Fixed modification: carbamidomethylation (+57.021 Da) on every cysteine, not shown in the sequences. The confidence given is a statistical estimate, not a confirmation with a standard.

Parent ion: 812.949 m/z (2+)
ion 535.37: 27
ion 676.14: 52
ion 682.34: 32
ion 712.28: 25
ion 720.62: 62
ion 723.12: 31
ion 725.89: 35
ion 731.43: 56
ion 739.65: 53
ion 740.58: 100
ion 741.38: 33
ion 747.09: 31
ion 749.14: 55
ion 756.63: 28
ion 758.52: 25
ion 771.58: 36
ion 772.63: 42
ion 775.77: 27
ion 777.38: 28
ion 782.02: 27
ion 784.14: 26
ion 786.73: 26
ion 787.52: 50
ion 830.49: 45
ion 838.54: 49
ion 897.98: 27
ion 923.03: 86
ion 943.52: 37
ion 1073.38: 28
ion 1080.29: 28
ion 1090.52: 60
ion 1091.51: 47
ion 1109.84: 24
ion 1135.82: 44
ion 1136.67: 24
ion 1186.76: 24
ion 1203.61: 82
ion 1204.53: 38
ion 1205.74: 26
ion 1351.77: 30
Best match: KGHVLFRPTVSQQQ
Posterior probability: 0.99
Elemental formula: C72H117N23O20 | From protein: Inter-alpha-trypsin inhibitor heavy chain H1 (ITIH1, P19827) | Protein positions: 229-242 | Protein's organism: Homo sapiens | Precursor neutral mass: 1623.883 Da | Specificity: one end was not made by the enzyme
Ions assigned: 535.37 is b5; 676.14 is b12(2+); 682.34 is b6; 720.62 is y12(2+); 749.14 is y13(2+); 787.52 is y7; 838.54 is b7; 943.52 is y8; 1090.52 is y9; 1091.51 is y9 M+1; 1135.82 is b10; 1136.67 is b10 M+1; 1186.76 is y10-17; 1203.61 is y10; 1204.53 is y10 M+1

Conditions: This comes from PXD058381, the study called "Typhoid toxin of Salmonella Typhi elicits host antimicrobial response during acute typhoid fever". The sample analysed here came from Homo sapiens. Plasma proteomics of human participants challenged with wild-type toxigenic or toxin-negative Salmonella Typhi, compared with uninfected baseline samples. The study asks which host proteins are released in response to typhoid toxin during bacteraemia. Sample details: material: blood plasma, immunodepleted of 14 abundant proteins. Proteolysis was carried out with trypsin. Spectra were acquired by CID fragmentation; the instrument was LTQ Orbitrap Elite. Fragments were measured at unit resolution, so match them within 0.5 m/z.